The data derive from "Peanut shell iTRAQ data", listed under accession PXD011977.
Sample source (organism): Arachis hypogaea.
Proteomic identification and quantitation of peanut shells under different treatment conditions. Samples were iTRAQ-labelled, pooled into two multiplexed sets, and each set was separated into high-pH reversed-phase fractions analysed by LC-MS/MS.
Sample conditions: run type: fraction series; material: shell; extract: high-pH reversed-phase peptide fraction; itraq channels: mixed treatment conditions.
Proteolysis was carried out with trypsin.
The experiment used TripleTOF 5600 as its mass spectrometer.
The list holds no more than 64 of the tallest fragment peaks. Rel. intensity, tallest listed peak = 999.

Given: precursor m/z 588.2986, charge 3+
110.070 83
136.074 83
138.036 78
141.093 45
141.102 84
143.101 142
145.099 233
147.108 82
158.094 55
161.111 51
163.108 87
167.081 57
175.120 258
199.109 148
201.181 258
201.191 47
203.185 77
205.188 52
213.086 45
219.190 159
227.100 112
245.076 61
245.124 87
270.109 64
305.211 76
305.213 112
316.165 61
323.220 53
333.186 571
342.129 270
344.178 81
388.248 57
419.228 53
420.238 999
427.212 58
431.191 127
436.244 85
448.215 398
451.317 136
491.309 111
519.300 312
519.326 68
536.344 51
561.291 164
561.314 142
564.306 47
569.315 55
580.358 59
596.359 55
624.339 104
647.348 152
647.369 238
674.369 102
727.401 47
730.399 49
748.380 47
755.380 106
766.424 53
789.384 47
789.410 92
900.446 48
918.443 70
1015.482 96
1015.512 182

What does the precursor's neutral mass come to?
Result 1761.874 Da; calc: (m/z − 1.00728) × 3.

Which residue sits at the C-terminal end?
R, arginine.

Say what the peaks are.
* 158.094 = y1-NH3+
* 175.120 = y1+
* 199.109 = internal TP
* 227.100 = internal PE
* 245.076 = internal ED
* 245.124 = y2-NH3+
* 305.213 = cleaved tag
* 316.165 = y3-NH3+
* 333.186 = y3+
* 342.129 = internal PED
* 420.238 = b1+
* 431.191 = y4-NH3+
* 448.215 = y4+
* 491.309 = a2+
* 519.300 = b2+
* 561.291 = y5+
* 647.369 = b3+
* 730.399 = b4-H2O+
* 789.410 = y7+
* 900.446 = y8-H2O+
* 918.443 = y8+
* 1015.512 = y9+

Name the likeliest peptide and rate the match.
1) (itraq8)-DVQTPEDILN(deam)ASR, probability 0.99

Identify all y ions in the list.
y1, y3, y4, y5, y7, y8 and y9.

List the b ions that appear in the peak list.
b1, b2 and b3.

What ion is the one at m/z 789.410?
m/z 789.410 = y7+; the last 7 residues (DILNASR), charge 1+.